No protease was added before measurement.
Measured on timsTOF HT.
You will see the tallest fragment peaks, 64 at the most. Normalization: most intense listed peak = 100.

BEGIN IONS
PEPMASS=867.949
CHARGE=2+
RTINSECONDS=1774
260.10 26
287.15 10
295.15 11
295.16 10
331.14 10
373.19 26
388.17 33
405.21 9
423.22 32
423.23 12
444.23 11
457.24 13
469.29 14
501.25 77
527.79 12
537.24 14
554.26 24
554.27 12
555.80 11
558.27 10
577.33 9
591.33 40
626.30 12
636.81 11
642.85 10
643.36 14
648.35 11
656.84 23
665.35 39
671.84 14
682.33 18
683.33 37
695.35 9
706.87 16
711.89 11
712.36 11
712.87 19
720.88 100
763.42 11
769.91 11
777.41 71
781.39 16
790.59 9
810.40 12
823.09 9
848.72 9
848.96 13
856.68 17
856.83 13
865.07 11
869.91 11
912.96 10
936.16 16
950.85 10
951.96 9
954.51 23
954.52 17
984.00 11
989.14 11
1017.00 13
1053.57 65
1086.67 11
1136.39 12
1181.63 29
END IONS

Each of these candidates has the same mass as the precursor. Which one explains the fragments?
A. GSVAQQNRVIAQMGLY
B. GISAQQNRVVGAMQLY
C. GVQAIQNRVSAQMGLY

Answer B: GISAQQNRVVGAMQLY.

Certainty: strong
Peak labels: 295.16: y2, 423.22: y3, 554.26: y4, 682.33: y6, 781.39: y7, 457.24: b5, 954.51: b9, 1053.57: b10, 555.80: b11++, 1181.63: b12, 591.33: b12++, 656.84: b13++, 720.88: b14++, 777.41: b15++, 405.21: y3-H2O, 537.24: y4-NH3, 695.35: y12-NH3++, 712.36: b14-NH3++, 373.19: internal MQL, 388.17: internal GAMQ, 444.23: internal AMQL